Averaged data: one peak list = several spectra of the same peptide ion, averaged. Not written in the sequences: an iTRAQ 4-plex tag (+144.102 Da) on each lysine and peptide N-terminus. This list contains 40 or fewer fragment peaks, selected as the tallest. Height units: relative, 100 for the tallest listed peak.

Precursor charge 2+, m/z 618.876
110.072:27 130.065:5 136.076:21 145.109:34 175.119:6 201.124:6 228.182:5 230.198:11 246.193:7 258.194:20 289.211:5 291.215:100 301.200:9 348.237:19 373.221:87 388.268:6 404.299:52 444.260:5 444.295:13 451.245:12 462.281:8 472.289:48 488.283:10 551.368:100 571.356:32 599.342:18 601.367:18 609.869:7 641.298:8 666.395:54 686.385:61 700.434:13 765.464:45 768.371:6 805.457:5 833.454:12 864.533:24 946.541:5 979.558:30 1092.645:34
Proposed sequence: LDVVDFLK
Confidence in the match: 99%
Mods: only the fixed ones
Bond coverage: 7 of 7
Assignments:
* 145.109 = cleaved tag
* 230.198 = a1
* 258.194 = b1
* 291.215 = y1
* 373.221 = b2
* 404.299 = y2
* 444.295 = a3
* 472.289 = b3
* 551.368 = y3
* 571.356 = b4
* 609.869 = precursor-H2O(2+)
* 666.395 = y4
* 686.385 = b5
* 765.464 = y5
* 805.457 = a6
* 833.454 = b6
* 864.533 = y6
* 946.541 = b7
* 979.558 = y7

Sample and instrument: Organism(s): Plasmodium falciparum. The peptide ions were fragmented by HCD.